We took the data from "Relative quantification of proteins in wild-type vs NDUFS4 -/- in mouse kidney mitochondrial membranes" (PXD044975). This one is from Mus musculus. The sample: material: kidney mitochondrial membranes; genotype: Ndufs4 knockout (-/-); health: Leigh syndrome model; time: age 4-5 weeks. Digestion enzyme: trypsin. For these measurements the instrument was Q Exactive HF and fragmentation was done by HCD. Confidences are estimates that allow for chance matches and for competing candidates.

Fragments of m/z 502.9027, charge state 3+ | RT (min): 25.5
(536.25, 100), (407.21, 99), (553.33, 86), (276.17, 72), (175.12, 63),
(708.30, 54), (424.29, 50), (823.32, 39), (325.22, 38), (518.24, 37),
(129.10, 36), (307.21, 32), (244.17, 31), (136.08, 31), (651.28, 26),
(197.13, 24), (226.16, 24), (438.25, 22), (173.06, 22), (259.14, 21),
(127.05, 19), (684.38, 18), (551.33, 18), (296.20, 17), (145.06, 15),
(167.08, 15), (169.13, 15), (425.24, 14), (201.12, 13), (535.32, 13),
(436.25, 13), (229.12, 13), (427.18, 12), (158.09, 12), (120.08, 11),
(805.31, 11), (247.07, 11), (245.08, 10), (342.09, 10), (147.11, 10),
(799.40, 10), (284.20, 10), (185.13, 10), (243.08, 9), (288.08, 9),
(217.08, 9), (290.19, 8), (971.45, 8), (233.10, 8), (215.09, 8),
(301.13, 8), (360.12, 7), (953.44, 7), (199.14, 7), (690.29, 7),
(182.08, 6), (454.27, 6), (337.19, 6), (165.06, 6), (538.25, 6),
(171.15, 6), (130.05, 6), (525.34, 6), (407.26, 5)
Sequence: KPVVEMDGDEMTR
Chance of being right: 0.99
Mods: none
Monoisotopic mass: 1505.6854 Da
Error: +0.6 ppm
Share of listed intensity explained: 77%
Organism: Mus musculus
Precursor neutral mass: 1505.686 Da
Order taken from the database: K1-P2
Ion assignments:
175.12	y1
276.17	y2
407.21	y3
536.25	y4
651.28	y5
708.30	y6
823.32	y7
226.16	b2
325.22	b3
424.29	b4
553.33	b5
684.38	b6
799.40	b7
971.45	b9
158.09	y1-NH3
259.14	y2-NH3
518.24	y4-H2O
690.29	y6-H2O
805.31	y7-H2O
307.21	b3-H2O
407.26	b4-NH3
535.32	b5-H2O
953.44	b9-H2O
525.34	a5
145.06	internal DG-CO
169.13	internal PV-CO
171.15	internal VV-CO
173.06	internal DG
197.13	internal PV
199.14	internal VV
201.12	internal VE-CO
215.09	internal MT-H2O
217.08	internal DE-CO
229.12	internal VE
233.10	internal MT
245.08	internal DE
247.07	internal MD
288.08	internal DGD
296.20	internal PVV
425.24	internal PVVE